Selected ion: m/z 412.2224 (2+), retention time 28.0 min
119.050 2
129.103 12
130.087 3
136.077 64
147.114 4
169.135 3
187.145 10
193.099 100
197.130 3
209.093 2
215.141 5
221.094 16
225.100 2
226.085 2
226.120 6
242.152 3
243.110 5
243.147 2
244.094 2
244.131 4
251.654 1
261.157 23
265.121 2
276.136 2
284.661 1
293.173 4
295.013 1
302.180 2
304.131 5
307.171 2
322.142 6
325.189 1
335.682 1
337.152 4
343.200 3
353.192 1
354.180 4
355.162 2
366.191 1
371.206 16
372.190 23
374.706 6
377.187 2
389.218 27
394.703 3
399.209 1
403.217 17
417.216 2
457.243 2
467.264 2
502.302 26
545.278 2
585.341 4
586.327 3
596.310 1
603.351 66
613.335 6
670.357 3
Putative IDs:
1. GYTLQNK: 98%
Share of listed intensity explained: 89%
Protein match: Dedicator of cytokinesis protein 5 (DOCK5, Q9H7D0)
Residues: 47-53
Measured neutral mass: 822.430 Da
Residues whose order the peaks leave open: G1-Y2
Ions assigned: 129.103 = y(1)-18, 130.087 = y(1)-17, 136.077 = immonium Y, 147.114 = y(1), 187.145 = TL-28 internal, 193.099 = a(2), 197.130 = TL-18 internal, 215.141 = TL internal, 221.094 = b(2), 242.152 = LQ internal, 243.110 = QN internal, 243.147 = y(2)-18, 244.131 = y(2)-17, 251.654 = y(4)(2+), 261.157 = y(2), 265.121 = YT internal, 293.173 = y(5)-18(2+), 302.180 = y(5)(2+), 304.131 = b(3)-18, 322.142 = b(3), 325.189 = TLQ-18 internal, 343.200 = TLQ internal, 371.206 = y(3)-18, 372.190 = y(3)-17, 374.706 = y(6)-18(2+), 389.218 = y(3), 403.217 = p-18(2+), 417.216 = b(4)-18, 457.243 = TLQN internal, 502.302 = y(4), 545.278 = b(5)-18, 585.341 = y(5)-18, 586.327 = y(5)-17, 603.351 = y(5)

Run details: The sample derives from Homo sapiens. The peptides come from proteins digested with trypsin. Tandem mass spectra were obtained by HCD.